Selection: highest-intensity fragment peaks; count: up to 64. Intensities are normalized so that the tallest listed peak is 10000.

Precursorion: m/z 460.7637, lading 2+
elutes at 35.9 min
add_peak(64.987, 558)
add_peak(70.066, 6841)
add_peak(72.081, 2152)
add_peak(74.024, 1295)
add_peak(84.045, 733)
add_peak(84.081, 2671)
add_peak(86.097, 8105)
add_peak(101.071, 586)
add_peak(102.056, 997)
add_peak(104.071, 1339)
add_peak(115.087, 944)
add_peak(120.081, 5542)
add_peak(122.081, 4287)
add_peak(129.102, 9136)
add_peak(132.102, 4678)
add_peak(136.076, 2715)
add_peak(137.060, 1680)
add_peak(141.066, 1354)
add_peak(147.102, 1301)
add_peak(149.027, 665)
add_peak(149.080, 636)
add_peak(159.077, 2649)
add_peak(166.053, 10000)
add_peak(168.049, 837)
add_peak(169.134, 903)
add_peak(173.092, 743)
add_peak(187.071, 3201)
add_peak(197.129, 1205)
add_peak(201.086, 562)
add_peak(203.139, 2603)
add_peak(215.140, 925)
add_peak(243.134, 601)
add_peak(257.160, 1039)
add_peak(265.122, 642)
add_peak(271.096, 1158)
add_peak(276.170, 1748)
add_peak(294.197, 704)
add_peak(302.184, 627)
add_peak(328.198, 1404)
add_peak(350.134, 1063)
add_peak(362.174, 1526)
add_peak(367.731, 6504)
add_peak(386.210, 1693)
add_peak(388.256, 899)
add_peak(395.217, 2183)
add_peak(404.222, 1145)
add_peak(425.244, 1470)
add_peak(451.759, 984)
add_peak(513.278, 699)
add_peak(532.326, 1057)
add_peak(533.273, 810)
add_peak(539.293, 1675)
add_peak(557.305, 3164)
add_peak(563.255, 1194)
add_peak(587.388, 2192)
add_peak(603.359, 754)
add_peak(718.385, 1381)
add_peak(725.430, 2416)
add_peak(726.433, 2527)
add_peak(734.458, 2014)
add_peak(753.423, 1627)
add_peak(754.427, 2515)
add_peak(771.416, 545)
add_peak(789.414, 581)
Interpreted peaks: 132.10 is y1 +L, 203.14 is y2 +A, 388.26 is y4 +GK, 587.39 is y6 +KA, 294.20 is y6 2+, 734.46 is y7 +F, 367.73 is y7 2+, 425.24 is y8 2+ +D, 187.07 is b2 +AD, 533.27 is b5 +FKA, 718.39 is b7 +GK, 395.22 is b8 2+ +A, 771.42 is b8-H2O, 386.21 is b8-H2O 2+, 159.08 is a2, 451.76 is parent-H2O 2+, 257.16 is KAG internal, 328.20 is AGKA internal, 84.08 is immonium K-NH3, 86.10 is immonium L/I, 120.08 is immonium F
Rank 1: ADFKAGKAL
Chance of being right: 99%
Runners-up: n/a
Mods: none
Chemical formula: C42H69N11O12
Calculated mass: 919.5127 Da
Error: +0.1 ppm
Share of listed intensity explained: 40%
Bond coverage: 6 of 8
Taxon: Homo sapiens
Measured neutral mass: 919.513 Da

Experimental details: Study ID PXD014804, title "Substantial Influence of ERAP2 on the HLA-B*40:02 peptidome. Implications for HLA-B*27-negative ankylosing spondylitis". The sample was taken from Homo sapiens. The sample: strain: HMy2.C1R transfected with HLA-B*40:02; material: B lymphoblastoid cells; extract: HLA class I-bound peptides (W6/32 immunoaffinity, acid elution). Prep note: protease digestion skipped. Spectra from Q Exactive, fragmentation method HCD.